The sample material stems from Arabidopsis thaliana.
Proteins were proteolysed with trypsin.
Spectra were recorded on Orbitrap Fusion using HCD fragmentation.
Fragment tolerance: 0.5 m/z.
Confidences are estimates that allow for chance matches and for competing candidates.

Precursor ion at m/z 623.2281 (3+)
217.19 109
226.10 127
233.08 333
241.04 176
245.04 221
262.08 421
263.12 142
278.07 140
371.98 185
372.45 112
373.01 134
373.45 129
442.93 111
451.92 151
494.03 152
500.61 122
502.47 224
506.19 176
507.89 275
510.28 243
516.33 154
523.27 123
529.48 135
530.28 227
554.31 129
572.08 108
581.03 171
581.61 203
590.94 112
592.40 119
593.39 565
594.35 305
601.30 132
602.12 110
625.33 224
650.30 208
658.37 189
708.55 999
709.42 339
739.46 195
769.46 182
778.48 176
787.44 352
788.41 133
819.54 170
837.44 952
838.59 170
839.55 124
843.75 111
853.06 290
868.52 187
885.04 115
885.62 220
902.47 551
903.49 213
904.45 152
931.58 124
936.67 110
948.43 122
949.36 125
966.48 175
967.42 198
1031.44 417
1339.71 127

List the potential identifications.
YNDHAGEDEEDSDEDK (confidence 99%)

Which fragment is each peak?
262.08 y2, 506.19 y4, 593.39 y5, 708.55 y6, 837.44 y7, 966.48 y8, 530.28 b4, 601.30 b5, 658.37 b6, 787.44 b7, 902.47 b8, 451.92 b8++, 1031.44 b9, 516.33 b9++, 581.03 b10++, 739.46 b13++, 948.43 y8-H2O, 769.46 b7-H2O, 442.93 b8-H2O++, 709.42 y6 M+1, 788.41 b7 M+1, 838.59 y7 M+1, 903.49 b8 M+1

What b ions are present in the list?
b4, b5, b6, b7, b8, b9, b10 and b13.

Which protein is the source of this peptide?
DUF309 domain-containing protein (At2g41120, A0A178VWN8), residues 59 to 74; it is shared, with other genes numbering 1.

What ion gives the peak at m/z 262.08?
The signal at m/z 262.08 corresponds to y2, namely the last 2 residues (DK), charge 1+.